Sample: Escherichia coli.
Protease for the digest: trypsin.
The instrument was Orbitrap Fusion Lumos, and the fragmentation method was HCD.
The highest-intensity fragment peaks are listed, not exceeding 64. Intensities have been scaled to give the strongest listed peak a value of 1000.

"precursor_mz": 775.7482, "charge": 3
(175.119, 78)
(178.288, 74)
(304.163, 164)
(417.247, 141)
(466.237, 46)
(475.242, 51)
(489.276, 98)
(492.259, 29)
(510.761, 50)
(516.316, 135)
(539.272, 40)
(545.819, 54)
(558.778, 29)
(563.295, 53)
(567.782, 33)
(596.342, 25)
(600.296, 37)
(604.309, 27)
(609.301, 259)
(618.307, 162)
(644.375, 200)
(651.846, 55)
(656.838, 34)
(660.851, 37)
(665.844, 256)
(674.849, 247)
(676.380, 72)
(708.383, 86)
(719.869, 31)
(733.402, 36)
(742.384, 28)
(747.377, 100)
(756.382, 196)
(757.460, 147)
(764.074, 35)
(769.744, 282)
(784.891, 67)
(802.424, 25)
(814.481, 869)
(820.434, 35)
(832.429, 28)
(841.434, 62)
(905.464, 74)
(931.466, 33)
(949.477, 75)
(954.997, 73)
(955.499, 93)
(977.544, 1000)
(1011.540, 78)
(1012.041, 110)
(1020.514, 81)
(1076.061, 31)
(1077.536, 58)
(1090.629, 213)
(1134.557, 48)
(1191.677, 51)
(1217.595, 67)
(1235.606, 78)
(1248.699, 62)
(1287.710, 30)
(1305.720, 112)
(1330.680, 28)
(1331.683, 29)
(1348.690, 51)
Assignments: 977.54 = y8, 814.48 = y7, 769.74 = p-H2O 3+, 609.30 = b14-H2O 2+, 665.84 = b15-H2O 2+, 674.85 = b15 2+, 1090.63 = y9, 644.38 = y5, 756.38 = b16 2+, 304.16 = y2, 618.31 = b14 2+, 757.46 = y6, 417.25 = y3, 516.32 = y4, 1305.72 = y12, 1012.04 = b21 2+ isotope, 747.38 = b16-H2O 2+, 489.28 = y8 2+, 955.50 = b20 2+ isotope, 1020.51 = b11, 1011.54 = b21 2+, 175.12 = y1, 1235.61 = b14, 949.48 = b10, 905.46 = b19 2+, 955.00 = b20 2+, 676.38 = b7, 1217.60 = b14-H2O, 784.89 = b17 2+, 841.43 = b18 2+, 1248.70 = y11, 1077.54 = b12, 545.82 = y9 2+, 563.30 = b6, 1348.69 = b15, 475.24 = b10 2+, 1191.68 = y10, 510.76 = b11 2+, 1134.56 = b13, 466.24 = b10-H2O 2+, 539.27 = b12 2+, 733.40 = b8, 820.43 = b9, 931.47 = b10-H2O, 567.78 = b13 2+, 1076.06 = b22 2+, 1287.71 = y12-H2O, 492.26 = b5, 1331.68 = b15-H2O isotope, 558.78 = b13-H2O 2+, 1330.68 = b15-H2O, 832.43 = b18-H2O 2+, 802.42 = b9-H2O, 596.34 = y10 2+
Peptide call: SPHVAALGSEAGGTLYGLQVLER
Estimated probability: 99%
PTMs: none; Calculated monoisotopic mass: 2324.2125 Da; Bond coverage: 18 of 22; Protein: Bifunctional chorismate mutase/prephenate dehydratase (pheA, P0A9J9); Protein positions: 246-268; Organism: Escherichia coli; Neutral mass: 2324.223 Da; Residues the ladder does not order: S1-A5